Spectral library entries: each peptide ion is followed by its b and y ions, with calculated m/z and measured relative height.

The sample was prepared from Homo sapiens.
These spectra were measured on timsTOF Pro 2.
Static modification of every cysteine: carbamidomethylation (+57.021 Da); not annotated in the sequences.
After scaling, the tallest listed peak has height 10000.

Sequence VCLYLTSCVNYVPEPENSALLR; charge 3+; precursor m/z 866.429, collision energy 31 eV
(288.203, 2988) y2;
(373.190, 2190) b3;
(401.287, 2106) y3;
(450.251, 2224) y8++;
(536.254, 1307) b4;
(559.356, 2292) y5;
(563.299, 10000) y10++;
(612.833, 3396) y11++;
(649.338, 1833) b5;
(673.399, 2207) y6;
(750.385, 1443) b6;
(751.386, 1919) y13++;
(802.442, 1155) y7;
(837.417, 526) b7;
(880.935, 2343) y15++;
(899.495, 2310) y8;
(974.975, 3499) y17++;
(997.448, 1833) b8;
(1028.537, 2106) y9;
(1096.517, 1799) b9;
(1113.049, 2817) y19++;
(1125.590, 3293) y10;
(1169.591, 2241) y20++;
(1210.559, 1342) b10;
(1224.658, 577) y11;
(1373.623, 1036) b11;
(1472.691, 1443) b12

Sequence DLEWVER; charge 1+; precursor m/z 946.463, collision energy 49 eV
(358.161, 7144) b3;
(403.230, 10000) y3;
(589.309, 9922) y4;
(643.309, 7144) b5;
(831.436, 9521) y6

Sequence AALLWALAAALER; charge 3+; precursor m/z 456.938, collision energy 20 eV
(372.224, 8477) y7++;
(488.283, 10000) y4;
(559.320, 5024) y5;
(626.366, 1345) b6;
(630.357, 4485) y6;
(739.450, 4260) b7;
(743.441, 2871) y7;
(810.487, 6367) b8;
(881.524, 2825) b9

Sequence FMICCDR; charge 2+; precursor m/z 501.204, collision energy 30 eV
(279.116, 1619) b2;
(450.177, 2673) y3;
(610.207, 8091) y4;
(723.291, 10000) y5;
(854.332, 4255) y6

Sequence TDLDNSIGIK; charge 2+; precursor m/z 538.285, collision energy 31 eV
(317.218, 7412) y3;
(430.302, 4253) y4;
(517.334, 6665) y5;
(631.377, 5347) y6;
(746.404, 10000) y7;
(859.488, 5977) y8;
(974.515, 7471) y9

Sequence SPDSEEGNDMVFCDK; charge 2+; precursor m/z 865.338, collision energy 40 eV
(262.140, 5869) y2;
(300.119, 10000) b3;
(422.170, 4927) y3;
(569.239, 4421) y4;
(645.236, 4783) b6;
(702.258, 3840) b7;
(799.348, 3115) y6;
(816.301, 6089) b8;
(1085.439, 4565) y9;
(1214.482, 3840) y10